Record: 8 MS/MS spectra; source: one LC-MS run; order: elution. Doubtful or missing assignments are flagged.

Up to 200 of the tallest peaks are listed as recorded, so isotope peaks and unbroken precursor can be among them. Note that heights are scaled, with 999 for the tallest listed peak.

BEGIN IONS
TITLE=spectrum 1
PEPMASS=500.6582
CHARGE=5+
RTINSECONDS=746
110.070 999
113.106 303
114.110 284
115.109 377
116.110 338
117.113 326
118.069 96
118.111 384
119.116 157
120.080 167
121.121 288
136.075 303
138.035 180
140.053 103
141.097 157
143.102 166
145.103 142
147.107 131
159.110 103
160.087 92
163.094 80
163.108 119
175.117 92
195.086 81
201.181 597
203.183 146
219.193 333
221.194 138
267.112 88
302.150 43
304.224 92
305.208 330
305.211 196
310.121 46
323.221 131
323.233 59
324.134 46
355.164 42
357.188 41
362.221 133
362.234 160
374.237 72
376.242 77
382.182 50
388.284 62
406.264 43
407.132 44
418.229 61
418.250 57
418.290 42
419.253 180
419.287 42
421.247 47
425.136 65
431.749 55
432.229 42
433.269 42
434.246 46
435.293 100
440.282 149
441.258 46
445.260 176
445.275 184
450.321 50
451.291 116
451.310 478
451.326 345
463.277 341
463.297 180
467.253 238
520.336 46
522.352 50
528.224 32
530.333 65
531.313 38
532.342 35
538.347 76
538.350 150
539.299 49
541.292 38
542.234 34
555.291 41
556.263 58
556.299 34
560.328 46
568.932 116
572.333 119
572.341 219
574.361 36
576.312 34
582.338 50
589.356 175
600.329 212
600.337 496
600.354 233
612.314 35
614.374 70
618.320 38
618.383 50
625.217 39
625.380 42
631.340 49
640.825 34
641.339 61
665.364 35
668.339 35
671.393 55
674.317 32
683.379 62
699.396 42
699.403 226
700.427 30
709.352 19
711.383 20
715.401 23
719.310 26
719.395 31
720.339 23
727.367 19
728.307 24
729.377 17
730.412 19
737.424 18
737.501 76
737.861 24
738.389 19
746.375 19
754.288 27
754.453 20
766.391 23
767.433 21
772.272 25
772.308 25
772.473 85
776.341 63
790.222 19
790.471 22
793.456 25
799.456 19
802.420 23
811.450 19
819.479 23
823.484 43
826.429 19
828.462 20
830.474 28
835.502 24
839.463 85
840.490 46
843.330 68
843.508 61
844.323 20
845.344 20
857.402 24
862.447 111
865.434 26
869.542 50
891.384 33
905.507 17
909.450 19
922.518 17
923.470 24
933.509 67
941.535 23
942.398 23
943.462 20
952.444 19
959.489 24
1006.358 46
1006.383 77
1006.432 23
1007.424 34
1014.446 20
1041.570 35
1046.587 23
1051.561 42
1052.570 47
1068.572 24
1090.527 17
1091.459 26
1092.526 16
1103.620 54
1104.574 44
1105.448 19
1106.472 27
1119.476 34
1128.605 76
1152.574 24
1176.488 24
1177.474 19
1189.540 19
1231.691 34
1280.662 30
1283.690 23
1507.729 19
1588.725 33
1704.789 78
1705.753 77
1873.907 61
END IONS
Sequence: [iTRAQ8plex]-GTHVYAFAEHGN[Deamidated]DLGSSK[iTRAQ8plex]
Match confidence: likely, 70%
Competing matches: [iTRAQ8plex]-GTHVYAFAEHGNDLGSSK[iTRAQ8plex] with an M+1 precursor [long shot, 10%]
The extra dalton could be deamidation or an isotope peak.
Peak annotations (first sequence):
immonium H 110.07
tag reporter 113.11
tag reporter 114.11
tag reporter 115.11
tag reporter 116.11
tag reporter 117.11
tag reporter 118.11
tag reporter 119.12
tag reporter 121.12
immonium Y 136.08
cleaved tag 305.21
b_1 362.23
a_2 435.29
b_2-H2O 445.28
y_1 451.31
b_2 463.28
b_6²⁺ 467.25
y_2-H2O 520.34
y_2 538.35
b_13³⁺ 568.93
a_3 572.34
b_8²⁺ 576.31
b_3-H2O 582.34
b_3 600.34
y_3 625.38
b_9²⁺ 640.83
y_4-NH3 665.36
b_4 699.40
b_10²⁺ 709.35
b_11²⁺ 737.86
a_6 905.51
b_14²⁺ 909.45
b_6 933.51
b_9 1280.66
b_13 1704.79

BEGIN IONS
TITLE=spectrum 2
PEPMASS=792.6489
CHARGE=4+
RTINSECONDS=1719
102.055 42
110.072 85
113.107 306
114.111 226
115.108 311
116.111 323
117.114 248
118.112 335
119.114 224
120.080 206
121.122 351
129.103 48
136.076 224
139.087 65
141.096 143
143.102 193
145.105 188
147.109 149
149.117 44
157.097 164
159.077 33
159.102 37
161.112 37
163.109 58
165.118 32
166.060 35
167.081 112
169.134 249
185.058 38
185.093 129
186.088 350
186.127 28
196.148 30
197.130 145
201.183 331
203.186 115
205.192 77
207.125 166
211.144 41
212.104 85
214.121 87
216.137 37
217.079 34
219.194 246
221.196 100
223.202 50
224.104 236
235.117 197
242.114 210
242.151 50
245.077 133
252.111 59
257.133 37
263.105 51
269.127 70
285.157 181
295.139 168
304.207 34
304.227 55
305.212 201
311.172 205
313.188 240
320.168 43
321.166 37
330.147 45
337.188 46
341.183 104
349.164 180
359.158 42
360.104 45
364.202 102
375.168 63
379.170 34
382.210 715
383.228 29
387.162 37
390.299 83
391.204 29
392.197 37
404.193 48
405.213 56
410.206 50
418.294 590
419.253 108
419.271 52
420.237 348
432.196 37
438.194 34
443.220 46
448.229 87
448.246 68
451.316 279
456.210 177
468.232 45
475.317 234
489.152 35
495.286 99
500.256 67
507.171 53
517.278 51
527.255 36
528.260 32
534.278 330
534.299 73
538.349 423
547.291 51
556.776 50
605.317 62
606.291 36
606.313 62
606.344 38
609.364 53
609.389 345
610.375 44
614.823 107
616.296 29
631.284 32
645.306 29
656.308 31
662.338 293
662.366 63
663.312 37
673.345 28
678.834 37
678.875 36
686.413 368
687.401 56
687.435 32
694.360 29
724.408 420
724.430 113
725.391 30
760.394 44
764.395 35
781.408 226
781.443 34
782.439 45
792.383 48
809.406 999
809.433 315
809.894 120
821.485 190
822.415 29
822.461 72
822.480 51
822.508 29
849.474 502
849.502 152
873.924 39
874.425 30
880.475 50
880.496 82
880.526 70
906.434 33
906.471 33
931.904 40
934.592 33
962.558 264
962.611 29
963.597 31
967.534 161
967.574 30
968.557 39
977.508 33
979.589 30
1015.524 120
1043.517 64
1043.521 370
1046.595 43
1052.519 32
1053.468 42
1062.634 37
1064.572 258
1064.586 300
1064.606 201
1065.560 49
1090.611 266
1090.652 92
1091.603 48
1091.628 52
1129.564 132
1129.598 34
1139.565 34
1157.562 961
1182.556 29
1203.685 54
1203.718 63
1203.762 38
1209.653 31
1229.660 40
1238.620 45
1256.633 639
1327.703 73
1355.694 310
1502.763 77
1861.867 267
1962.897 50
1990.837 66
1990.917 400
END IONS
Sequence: [iTRAQ8plex]-N[Deamidated]NAGFPHNVVFDEDEIPSGVDASK[iTRAQ8plex]
Match confidence: likely, 75%
Competing matches: [iTRAQ8plex]-NN[Deamidated]AGFPHNVVFDEDEIPSGVDASK[iTRAQ8plex] [long shot, 25%]
Positional isomers that this scan does not fully resolve.
Peak annotations (first sequence):
immonium E 102.06
immonium H 110.07
tag reporter 113.11
tag reporter 114.11
tag reporter 115.11
tag reporter 116.11
tag reporter 117.11
tag reporter 118.11
tag reporter 119.11
tag reporter 121.12
internal PSG 242.11
cleaved tag 305.21
internal NVV 313.19
internal PSGV 341.18
internal SGVD 359.16
internal DED 360.10
b_1 420.24
internal PHNV 448.23
y_1 451.32
internal PSGVD 456.21
internal FDED 507.17
b_2 534.28
y_2 538.35
b_3 605.32
y_3 609.39
b_4-NH3 645.31
b_4 662.34
internal PHNVVF 694.36
y_4 724.41
a_5 781.41
b_5 809.41
b_13²⁺ 873.92
b_13²⁺ isotope 874.43
y_6 880.50
b_6 906.47
y_7 967.53
a_7 1015.52
b_7 1043.52
y_8 1064.59
a_8 1129.56
b_8-H2O 1139.57
b_8 1157.56
b_9-H2O 1238.62
b_9 1256.63
a_10 1327.70
b_10 1355.69
b_11 1502.76
b_14 1861.87
a_15 1962.90
b_15 1990.92

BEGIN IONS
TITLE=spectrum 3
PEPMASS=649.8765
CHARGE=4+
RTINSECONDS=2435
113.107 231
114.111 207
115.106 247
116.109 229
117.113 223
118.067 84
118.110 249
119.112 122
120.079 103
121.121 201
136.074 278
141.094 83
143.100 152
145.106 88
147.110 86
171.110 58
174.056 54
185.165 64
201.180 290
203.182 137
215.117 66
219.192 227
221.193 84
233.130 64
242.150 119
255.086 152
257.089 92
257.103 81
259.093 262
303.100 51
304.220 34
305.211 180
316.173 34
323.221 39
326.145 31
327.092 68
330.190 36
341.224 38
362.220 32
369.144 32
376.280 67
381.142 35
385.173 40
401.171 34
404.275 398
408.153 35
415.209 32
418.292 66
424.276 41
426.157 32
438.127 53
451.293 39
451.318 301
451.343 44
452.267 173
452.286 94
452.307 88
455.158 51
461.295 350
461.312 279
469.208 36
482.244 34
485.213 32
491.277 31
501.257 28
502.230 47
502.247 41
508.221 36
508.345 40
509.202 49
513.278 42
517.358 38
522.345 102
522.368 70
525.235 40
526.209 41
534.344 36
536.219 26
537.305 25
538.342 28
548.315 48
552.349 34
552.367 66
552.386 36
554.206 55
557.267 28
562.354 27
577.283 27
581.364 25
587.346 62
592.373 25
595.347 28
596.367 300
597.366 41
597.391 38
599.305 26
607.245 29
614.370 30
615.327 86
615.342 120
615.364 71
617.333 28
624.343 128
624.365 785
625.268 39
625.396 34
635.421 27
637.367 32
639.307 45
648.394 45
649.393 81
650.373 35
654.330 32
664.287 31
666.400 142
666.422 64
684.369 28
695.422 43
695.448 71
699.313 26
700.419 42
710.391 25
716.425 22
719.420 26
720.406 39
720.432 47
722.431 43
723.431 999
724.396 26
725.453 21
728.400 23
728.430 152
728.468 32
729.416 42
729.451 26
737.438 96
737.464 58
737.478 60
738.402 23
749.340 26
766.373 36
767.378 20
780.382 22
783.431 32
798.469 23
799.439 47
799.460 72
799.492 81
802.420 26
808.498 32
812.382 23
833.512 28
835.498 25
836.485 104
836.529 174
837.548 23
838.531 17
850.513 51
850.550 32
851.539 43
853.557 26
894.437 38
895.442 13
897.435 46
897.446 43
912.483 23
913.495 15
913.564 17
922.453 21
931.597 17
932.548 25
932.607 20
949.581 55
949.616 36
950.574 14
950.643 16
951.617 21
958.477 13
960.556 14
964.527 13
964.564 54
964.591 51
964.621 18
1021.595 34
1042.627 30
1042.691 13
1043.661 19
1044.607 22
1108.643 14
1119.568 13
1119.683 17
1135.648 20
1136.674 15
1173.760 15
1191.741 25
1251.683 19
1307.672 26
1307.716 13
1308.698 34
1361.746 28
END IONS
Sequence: [iTRAQ8plex]-VGYVIQGNN[Deamidated]GVAGIVLANTK[iTRAQ8plex]
Match confidence: likely, 75%
Competing matches: [iTRAQ8plex]-VGYVIQGN[Deamidated]NGVAGIVLANTK[iTRAQ8plex] [long shot, 10%]
Protein: Cupin type-1 domain-containing protein (Ahy_B03g062349, A0A444ZU18)
Species: Arachis hypogaea
Peak annotations (first sequence):
tag reporter 113.11
tag reporter 114.11
tag reporter 115.11
tag reporter 116.11
tag reporter 117.11
tag reporter 118.11
tag reporter 119.11
tag reporter 121.12
immonium Y 136.07
internal VA 171.11
internal IQ 242.15
cleaved tag 305.21
a_1 376.28
b_1 404.28
y_1 451.32
b_2 461.30
y_2-H2O 534.34
y_2 552.37
a_3 596.37
a_3 isotope 597.37
b_3 624.37
y_3-H2O 648.39
y_3 666.40
y_4-H2O 719.42
y_4-NH3 720.41
y_12-H2O²⁺ 722.43
b_4 723.43
y_4 737.44
y_5-NH3 833.51
b_5 836.53
y_5 850.51
y_6-H2O 931.60
y_6-H2O isotope 932.61
y_6 949.62
b_6 964.56
b_7 1021.60
y_8 1119.68
b_8 1135.65
b_10 1307.67

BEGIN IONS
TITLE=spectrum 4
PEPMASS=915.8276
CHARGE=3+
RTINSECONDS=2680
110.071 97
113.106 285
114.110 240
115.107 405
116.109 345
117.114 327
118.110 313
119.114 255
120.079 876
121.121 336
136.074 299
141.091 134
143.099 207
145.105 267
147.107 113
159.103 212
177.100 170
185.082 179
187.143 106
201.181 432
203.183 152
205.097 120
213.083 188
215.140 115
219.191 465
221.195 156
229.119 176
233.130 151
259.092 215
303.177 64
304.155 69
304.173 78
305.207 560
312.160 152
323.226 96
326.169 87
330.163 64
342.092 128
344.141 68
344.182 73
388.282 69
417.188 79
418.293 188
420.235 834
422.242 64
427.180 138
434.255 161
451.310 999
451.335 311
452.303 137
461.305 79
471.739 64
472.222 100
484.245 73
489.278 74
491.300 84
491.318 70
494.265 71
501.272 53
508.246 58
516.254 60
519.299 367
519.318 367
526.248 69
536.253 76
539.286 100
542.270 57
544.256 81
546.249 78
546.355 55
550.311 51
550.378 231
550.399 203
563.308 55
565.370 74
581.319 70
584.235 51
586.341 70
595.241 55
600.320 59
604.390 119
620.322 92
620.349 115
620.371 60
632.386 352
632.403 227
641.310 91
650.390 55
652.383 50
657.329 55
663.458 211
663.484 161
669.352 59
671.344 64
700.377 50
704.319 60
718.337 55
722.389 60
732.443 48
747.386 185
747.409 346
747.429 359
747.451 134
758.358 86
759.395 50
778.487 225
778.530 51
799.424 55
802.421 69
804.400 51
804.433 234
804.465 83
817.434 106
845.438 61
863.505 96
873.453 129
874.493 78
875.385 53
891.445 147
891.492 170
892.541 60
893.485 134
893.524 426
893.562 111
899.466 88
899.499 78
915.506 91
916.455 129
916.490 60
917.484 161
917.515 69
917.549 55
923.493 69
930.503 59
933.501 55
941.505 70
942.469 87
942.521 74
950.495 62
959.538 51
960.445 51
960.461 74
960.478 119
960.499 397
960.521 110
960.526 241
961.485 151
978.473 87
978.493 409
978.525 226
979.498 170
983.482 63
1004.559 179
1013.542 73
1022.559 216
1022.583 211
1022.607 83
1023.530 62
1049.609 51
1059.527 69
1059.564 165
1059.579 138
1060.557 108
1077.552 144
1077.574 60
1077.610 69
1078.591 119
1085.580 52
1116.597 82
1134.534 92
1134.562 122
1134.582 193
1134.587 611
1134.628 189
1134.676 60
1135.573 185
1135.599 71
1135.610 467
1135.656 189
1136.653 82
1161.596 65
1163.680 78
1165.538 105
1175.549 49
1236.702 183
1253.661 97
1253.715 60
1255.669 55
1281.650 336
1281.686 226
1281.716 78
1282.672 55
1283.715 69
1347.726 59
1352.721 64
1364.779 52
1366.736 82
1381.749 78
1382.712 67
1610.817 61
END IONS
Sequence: [iTRAQ8plex]-DVLDGSSVGFVETLEN[Deamidated]DLVK[iTRAQ8plex]
Match confidence: near certain, 99%
Formula: C107[13C]14H197N27[15N]2O42
Calculated mass: 2744.4581 Da
Protein: 2,3-bisphosphoglycerate-independent phosphoglycerate mutase (Ahy_B04g071677, A0A444ZLA4)
Species: Arachis hypogaea
Peak annotations:
tag reporter 113.11
tag reporter 114.11
tag reporter 115.11
tag reporter 116.11
tag reporter 117.11
tag reporter 118.11
tag reporter 119.11
tag reporter 121.12
internal VET 330.16
internal N[Deamidated]DL 344.14
b_1 420.24
y_1 451.31
a_2 491.30
b_2 519.30
y_2 550.38
a_3 604.39
b_3 632.39
y_3 663.46
b_4 747.41
y_4 778.49
b_5 804.43
b_6-H2O 873.45
b_6 891.45
y_5 893.52
a_7 950.50
b_7-H2O 960.50
b_7 978.49
b_7 isotope 979.50
y_6-H2O 1004.56
y_6 1022.56
b_8-H2O 1059.56
b_8 1077.55
b_9-H2O 1116.60
b_9 1134.59
y_7 1135.66
y_7 isotope 1136.65
y_8 1236.70
a_10 1253.66
b_10 1281.65
y_9-H2O 1347.73
b_13 1610.82

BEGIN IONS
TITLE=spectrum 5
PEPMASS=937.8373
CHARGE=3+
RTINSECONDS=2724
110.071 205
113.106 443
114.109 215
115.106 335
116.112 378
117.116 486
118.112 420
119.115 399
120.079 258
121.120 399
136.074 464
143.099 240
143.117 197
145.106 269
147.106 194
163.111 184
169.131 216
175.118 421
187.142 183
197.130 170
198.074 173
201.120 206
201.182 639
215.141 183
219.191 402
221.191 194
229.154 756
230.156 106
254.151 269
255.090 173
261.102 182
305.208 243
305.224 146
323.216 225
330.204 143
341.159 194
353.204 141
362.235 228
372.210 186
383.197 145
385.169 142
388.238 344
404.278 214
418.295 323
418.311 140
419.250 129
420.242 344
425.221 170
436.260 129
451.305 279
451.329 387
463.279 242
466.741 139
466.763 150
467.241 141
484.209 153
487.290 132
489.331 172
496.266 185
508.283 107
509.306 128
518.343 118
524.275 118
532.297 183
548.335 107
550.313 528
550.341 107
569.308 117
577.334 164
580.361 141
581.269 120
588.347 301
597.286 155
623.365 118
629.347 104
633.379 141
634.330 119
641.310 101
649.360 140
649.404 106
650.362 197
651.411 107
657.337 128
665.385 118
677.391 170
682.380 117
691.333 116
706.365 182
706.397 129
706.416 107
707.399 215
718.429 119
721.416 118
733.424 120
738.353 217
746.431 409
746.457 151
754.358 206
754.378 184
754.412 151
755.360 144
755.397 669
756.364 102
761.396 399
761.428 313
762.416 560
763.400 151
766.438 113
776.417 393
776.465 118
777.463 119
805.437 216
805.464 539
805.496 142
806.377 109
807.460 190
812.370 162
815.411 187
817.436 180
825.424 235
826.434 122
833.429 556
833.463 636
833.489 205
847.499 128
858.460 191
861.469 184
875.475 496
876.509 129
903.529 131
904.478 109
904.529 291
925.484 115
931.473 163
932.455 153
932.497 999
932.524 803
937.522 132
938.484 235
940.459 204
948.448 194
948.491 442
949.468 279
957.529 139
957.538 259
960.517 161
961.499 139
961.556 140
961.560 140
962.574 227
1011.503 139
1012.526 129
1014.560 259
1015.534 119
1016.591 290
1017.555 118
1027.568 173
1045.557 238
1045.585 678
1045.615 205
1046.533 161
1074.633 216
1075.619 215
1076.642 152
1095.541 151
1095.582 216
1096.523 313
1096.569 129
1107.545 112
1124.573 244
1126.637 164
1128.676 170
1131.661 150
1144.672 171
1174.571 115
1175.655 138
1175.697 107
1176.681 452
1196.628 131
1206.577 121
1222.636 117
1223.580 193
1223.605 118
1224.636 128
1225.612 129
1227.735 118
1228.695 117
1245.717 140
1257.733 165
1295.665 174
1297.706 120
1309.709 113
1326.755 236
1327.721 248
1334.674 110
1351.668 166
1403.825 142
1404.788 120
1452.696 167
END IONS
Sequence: [iTRAQ8plex]-GTSPVEGIVTLTQQFN[Deamidated]GSTTVNVR with an M+1 precursor
Match confidence: very likely, 85%
Formula: C114[13C]7H200N33[15N]O42
Calculated mass: 2809.4765 Da
Protein: Superoxide dismutase [Cu-Zn] (Ahy_B08g094008, A0A444Y7P1)
Species: Arachis hypogaea
Peak annotations:
tag reporter 113.11
tag reporter 114.11
tag reporter 115.11
tag reporter 116.11
tag reporter 117.12
tag reporter 118.11
tag reporter 119.12
tag reporter 121.12
y_1 175.12
b_1 362.24
b_2 463.28
y_4 487.29
b_3-H2O 532.30
b_3 550.31
y_5 588.35
b_4-H2O 629.35
b_5 746.43
y_7 776.42
y_15-NH3²⁺ 825.42
y_8 833.46
b_6 875.48
y_17-NH3²⁺ 931.47
b_7 932.50
y_9 948.49
b_8-H2O 1027.57
b_8 1045.59
y_10 1095.54
b_9-H2O 1126.64
b_9 1144.67
y_11-NH3 1206.58
y_11 1223.58
b_10 1245.72
y_12 1351.67
y_13 1452.70

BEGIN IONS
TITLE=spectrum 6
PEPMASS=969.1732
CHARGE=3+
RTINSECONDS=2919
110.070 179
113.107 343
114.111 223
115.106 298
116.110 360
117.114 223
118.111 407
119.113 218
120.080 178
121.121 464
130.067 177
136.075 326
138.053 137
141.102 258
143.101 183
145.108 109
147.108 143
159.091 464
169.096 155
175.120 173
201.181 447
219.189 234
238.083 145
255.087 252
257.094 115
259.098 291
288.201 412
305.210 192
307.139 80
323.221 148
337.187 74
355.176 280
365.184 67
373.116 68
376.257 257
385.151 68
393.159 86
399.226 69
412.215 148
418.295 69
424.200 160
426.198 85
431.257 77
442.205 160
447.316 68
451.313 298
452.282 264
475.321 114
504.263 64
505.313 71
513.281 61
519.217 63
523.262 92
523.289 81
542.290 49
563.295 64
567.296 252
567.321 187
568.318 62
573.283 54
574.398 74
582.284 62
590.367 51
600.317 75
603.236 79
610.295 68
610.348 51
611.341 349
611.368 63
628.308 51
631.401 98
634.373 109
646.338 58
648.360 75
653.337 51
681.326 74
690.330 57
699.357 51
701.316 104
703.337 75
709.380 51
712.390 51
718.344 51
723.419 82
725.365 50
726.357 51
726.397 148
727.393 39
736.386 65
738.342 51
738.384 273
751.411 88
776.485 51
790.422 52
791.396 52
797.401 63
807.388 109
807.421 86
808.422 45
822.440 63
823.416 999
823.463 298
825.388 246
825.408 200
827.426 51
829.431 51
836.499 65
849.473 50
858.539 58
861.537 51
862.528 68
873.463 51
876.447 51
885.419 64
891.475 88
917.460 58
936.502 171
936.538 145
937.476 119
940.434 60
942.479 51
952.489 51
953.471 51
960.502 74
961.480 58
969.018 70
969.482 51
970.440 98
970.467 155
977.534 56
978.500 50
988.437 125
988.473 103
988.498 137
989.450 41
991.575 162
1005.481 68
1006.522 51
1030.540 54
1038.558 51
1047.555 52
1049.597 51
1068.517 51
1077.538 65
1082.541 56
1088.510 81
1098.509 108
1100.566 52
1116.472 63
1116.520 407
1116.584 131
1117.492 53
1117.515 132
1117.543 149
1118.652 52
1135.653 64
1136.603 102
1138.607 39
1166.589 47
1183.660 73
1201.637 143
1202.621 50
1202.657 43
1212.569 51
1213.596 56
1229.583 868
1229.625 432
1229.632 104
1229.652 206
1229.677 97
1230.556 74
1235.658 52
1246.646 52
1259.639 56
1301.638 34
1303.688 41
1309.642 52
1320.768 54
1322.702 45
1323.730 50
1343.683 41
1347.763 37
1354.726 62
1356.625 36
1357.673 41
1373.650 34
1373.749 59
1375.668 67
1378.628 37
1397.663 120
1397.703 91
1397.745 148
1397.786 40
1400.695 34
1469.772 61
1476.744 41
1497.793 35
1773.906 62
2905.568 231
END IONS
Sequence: [iTRAQ8plex]-FN[Deamidated]GNSYQLPAWSVSILPDC[Carbamidomethyl]K[iTRAQ8plex]
Match confidence: likely, 70%
Competing matches: [iTRAQ8plex]-FNGN[Deamidated]SYQLPAWSVSILPDC[Carbamidomethyl]K[iTRAQ8plex] [long shot, 30%]
Positional isomers that this scan does not fully resolve.
Peak annotations (first sequence):
tag reporter 113.11
tag reporter 114.11
tag reporter 115.11
tag reporter 116.11
tag reporter 117.11
tag reporter 118.11
tag reporter 119.11
tag reporter 121.12
immonium Y 136.08
immonium W 159.09
cleaved tag 305.21
y_3-NH3²⁺ 355.18
internal PDC[Carbamidomethyl] 373.12
y_4²⁺ 412.22
internal PAWS 442.21
y_1 451.31
b_1 452.28
y_2 611.34
internal PAWSVS 628.31
b_4 738.38
y_11²⁺ 790.42
b_5-H2O 807.39
y_4 823.42
b_5 825.41
y_5 936.50
b_6 988.47
y_6 1049.60
b_7-H2O 1098.51
b_7 1116.52
b_7 isotope 1117.52
b_8-NH3 1212.57
b_8 1229.63
b_9-NH3 1309.64
y_9 1322.70
b_10 1397.70

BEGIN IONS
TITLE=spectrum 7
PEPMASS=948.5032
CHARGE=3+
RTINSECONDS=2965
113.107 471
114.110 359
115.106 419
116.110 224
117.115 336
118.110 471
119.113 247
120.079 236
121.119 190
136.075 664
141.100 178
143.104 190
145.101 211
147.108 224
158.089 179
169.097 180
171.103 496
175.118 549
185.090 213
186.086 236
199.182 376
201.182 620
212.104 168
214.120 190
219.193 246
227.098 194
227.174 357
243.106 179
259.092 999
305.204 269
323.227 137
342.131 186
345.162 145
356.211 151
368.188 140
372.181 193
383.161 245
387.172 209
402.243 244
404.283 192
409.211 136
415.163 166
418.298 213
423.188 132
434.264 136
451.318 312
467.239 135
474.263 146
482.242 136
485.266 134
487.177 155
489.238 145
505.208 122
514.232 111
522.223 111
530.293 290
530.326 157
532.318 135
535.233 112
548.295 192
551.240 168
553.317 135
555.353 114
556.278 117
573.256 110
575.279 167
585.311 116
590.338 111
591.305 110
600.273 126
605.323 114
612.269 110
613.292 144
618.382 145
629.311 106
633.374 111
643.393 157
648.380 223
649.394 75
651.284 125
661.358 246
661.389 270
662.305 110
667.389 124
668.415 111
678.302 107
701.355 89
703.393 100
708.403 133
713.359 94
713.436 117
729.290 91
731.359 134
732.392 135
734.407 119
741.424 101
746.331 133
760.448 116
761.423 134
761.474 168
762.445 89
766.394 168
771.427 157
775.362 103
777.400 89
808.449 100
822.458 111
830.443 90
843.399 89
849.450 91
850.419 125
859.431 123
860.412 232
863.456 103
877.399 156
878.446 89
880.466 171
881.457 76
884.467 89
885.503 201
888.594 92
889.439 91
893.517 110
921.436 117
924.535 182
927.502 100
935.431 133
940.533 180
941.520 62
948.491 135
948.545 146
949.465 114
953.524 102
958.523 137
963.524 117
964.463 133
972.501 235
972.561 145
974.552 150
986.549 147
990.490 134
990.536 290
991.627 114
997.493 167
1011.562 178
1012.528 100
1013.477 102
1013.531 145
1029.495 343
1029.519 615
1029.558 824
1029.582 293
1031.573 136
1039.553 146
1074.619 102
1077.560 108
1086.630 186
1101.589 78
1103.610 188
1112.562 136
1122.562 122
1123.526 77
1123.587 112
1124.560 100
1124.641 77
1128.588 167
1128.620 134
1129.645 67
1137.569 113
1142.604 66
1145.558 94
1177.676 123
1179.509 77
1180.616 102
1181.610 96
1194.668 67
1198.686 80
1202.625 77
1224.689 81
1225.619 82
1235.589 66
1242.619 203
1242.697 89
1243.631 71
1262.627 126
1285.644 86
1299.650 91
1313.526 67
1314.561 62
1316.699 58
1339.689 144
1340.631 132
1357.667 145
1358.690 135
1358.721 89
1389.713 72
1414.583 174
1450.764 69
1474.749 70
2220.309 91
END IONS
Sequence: LLEEYTQILVVNADNVGSNQLQNIR
Match confidence: very likely, 90%
Formula: C123H203N35O42
Calculated mass: 2842.4825 Da
Peak annotations:
tag reporter 113.11
tag reporter 114.11
tag reporter 115.11
tag reporter 116.11
tag reporter 117.12
tag reporter 118.11
tag reporter 119.11
tag reporter 121.12
immonium Y 136.08
y_1 175.12
a_2 199.18
b_2 227.17
b_3 356.21
internal LEE 372.18
y_3 402.24
internal NADN 415.16
b_4 485.27
internal EYTQ 522.22
y_5 643.39
b_6-H2O 731.36
b_7-H2O 859.43
b_7-NH3 860.41
y_7 885.50
y_17²⁺ 927.50
b_8-H2O 972.50
b_8 990.54
y_9-NH3 1012.53
y_9 1029.56
y_19-NH3²⁺ 1039.55
b_9 1103.61
y_10 1128.62
y_11-NH3 1225.62
y_12-H2O 1339.69
y_12-NH3 1340.63
y_12 1357.67

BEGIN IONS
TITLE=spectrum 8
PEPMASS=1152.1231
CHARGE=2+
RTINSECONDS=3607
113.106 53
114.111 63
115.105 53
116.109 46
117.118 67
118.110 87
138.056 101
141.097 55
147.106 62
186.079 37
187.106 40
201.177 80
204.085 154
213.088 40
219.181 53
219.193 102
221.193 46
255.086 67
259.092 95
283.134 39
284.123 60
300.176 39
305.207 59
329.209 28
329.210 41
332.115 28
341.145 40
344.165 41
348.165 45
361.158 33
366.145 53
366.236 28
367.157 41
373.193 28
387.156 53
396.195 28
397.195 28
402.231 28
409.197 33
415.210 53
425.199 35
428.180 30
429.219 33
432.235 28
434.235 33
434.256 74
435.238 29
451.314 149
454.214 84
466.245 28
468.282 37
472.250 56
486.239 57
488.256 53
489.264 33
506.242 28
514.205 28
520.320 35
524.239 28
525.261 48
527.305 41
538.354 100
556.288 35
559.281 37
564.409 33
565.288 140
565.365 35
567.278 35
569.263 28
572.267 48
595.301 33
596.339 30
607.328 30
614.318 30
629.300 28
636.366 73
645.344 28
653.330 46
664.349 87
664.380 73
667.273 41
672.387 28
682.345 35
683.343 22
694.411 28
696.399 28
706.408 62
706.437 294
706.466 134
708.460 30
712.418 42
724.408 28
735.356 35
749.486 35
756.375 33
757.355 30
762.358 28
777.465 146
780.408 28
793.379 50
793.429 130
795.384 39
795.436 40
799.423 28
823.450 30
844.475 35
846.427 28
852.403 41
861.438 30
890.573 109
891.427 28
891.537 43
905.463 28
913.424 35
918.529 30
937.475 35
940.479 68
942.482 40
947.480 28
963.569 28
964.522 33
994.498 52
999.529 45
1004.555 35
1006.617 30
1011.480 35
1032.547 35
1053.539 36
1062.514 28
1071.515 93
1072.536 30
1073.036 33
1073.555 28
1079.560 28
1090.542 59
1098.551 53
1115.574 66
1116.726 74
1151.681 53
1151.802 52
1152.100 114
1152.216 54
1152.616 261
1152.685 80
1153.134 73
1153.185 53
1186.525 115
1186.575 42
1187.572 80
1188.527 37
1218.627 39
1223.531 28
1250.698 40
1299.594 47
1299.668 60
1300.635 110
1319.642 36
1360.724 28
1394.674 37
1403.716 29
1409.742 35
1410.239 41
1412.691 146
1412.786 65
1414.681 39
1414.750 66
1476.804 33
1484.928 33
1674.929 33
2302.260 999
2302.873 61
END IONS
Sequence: [iTRAQ8plex]-EMVEFMDLLLAPASK[iTRAQ8plex] with an M+1 precursor
Match confidence: very likely, 90%
Formula: C90[13C]14H172N22[15N]2O29S2
Calculated mass: 2301.2574 Da
Peak annotations:
tag reporter 113.11
tag reporter 114.11
tag reporter 115.11
tag reporter 116.11
tag reporter 117.12
tag reporter 118.11
b_1 434.26
y_1 451.31
y_2 538.35
b_2 565.29
a_3 636.37
b_3 664.35
y_4 706.44
y_5 777.47
y_6 890.57
b_5 940.48
b_6 1071.52
y_8 1116.73
b_7 1186.53
b_9-H2O 1394.67
b_9 1412.69
parent 2302.26

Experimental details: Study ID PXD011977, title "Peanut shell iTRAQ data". The sample under study is from Arachis hypogaea. The sample: run type: fraction series; material: shell; extract: high-pH reversed-phase peptide fraction; itraq channels: mixed treatment conditions. Digestion protease: trypsin. Instrument for these spectra: TripleTOF 5600.